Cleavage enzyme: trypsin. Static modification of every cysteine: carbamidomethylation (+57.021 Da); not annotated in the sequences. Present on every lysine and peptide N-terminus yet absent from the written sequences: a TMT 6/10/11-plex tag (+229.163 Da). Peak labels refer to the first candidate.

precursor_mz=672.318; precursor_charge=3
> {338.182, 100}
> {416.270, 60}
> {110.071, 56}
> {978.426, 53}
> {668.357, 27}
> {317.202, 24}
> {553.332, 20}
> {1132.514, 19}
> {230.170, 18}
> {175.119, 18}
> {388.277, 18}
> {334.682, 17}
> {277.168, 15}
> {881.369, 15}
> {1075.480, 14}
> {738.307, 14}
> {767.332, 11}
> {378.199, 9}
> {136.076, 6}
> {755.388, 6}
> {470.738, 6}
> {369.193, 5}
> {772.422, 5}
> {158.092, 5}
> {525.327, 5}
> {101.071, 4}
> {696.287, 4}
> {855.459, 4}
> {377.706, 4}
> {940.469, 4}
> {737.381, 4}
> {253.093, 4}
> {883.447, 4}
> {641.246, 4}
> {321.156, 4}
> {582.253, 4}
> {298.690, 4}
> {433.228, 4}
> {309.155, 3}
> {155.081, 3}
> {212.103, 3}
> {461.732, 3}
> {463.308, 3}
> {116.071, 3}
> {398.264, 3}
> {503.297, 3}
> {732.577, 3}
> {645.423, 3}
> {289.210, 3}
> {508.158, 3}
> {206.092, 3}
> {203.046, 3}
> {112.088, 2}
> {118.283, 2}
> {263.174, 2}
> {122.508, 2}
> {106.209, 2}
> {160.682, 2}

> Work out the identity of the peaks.
- 101.07: Imm-Q
- 110.07: Imm-H
- 112.09: Imm-R-NH3
- 136.08: Imm-Y
- 155.08: GP internal
- 158.09: y1-NH3
- 175.12: y1
- 212.10: PN internal
- 230.17: cleaved tag
- 253.09: HD internal
- 277.17: b3^2
- 289.21: a1
- 309.16: PPN internal
- 317.20: b1
- 321.16: y2-NH3
- 334.68: b4^2
- 338.18: y2
- 369.19: b5-H2O^2
- 378.20: b5^2
- 388.28: a2
- 398.26: b2-H2O
- 416.27: b2
- 461.73: b7-H2O^2
- 470.74: b7^2
- 553.33: b3
- 582.25: y4
- 668.36: b4
- 737.38: b5-H2O
- 755.39: b5
- 767.33: y6
- 881.37: y7
- 883.45: b6
- 940.47: b7
- 978.43: y8
- 1075.48: y9

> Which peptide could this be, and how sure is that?
1. SVHDSQGPPNANEDYR (99%)

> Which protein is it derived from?
STE20/SPS1-related proline-alanine-rich protein kinase (STK39, Q9UEW8), residues 430 to 445.

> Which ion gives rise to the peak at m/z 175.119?
The signal at m/z 175.119 is annotated y1: the last residue (R), charge 1+.

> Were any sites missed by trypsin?
None were missed.